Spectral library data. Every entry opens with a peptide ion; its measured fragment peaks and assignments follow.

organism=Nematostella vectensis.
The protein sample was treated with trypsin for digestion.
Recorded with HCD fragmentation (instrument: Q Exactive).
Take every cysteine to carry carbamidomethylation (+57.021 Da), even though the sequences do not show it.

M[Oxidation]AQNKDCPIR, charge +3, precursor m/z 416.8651
97.934;0.032
101.071;0.062 = immonium Q
104.053;1.000 = immonium M
105.066;0.131
106.049;0.018
110.072;0.156
112.512;0.012
129.102;0.292
130.087;0.020
133.043;0.016 = immonium C(cam)
135.542;0.014
146.063;0.210
147.114;0.015
175.119;0.251 = y(1)
181.061;0.056
191.085;0.155 = a(2)
198.088;0.032
198.123;0.018
199.071;0.058
209.092;0.052
216.098;0.193
217.083;0.013
219.080;0.074 = b(2)
225.098;0.017
226.083;0.023
226.118;0.075
243.108;0.019 = internal-QN
243.145;0.052 = internal-NK
244.165;0.014
248.161;0.018
288.202;0.024 = y(2)
330.140;0.016
346.379;0.016
351.830;0.081
382.192;0.017
385.256;0.269 = y(3)
394.708;0.065 = y(6)^2
434.702;0.026
438.734;0.018
443.214;0.030 = y(7)-17^2
451.729;0.168 = y(7)^2
474.250;0.023
498.240;0.058
498.735;0.055
506.753;0.214 = y(8)-18^2
507.248;0.302 = y(8)-17^2
513.774;0.017
515.757;0.070 = y(8)^2
521.245;0.028
532.752;0.081
541.755;0.017
545.286;0.326 = y(4)
550.269;0.024
550.762;0.073
555.256;0.022
559.275;0.542
564.264;0.029
573.263;0.033
660.312;0.290 = y(5)
747.935;0.015
788.402;0.091 = y(6)
885.417;0.030 = y(7)-17
902.450;0.190 = y(7)
962.086;0.014
Assignment confidence: 99%